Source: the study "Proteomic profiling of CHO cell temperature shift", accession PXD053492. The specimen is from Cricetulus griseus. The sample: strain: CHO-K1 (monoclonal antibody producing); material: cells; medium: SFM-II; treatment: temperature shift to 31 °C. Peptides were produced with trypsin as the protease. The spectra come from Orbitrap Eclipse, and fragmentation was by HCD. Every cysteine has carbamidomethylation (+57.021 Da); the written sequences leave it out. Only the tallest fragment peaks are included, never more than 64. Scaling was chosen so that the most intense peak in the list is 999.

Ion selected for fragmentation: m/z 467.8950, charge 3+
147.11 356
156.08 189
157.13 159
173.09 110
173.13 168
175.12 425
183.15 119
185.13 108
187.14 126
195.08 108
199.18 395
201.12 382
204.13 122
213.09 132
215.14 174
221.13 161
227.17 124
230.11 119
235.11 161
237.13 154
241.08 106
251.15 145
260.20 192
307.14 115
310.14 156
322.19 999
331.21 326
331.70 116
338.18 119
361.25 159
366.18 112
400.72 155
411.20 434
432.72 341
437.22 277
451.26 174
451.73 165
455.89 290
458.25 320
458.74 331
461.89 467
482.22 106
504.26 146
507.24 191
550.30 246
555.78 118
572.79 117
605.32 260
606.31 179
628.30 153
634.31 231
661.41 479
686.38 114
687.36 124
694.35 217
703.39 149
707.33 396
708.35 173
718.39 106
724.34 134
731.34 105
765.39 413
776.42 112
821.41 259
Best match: QELEHSQLDFR - 99%
Modified residues: none
Chemical formula: C60H92N18O21
Calculated monoisotopic mass: 1400.6684 Da
Share of listed intensity explained: 28%
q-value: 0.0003
From protein: GRIP and coiled-coil domain-containing protein 1 (Gcc1, G3GZ80)
Position in protein: 565-575
Measured neutral mass: 1400.663 Da
Assigned peaks: 175.12 -> y1; 230.11 -> a2; 241.08 -> b2-NH3; 310.14 -> b5-H2O^2+; 322.19 -> y2; 437.22 -> y3; 451.73 -> y7^2+; 461.89 -> prec-H2O^3+; 507.24 -> y8-H2O^2+; 550.30 -> y4; 572.79 -> y9^2+; 628.30 -> y10-H2O^2+; 765.39 -> y6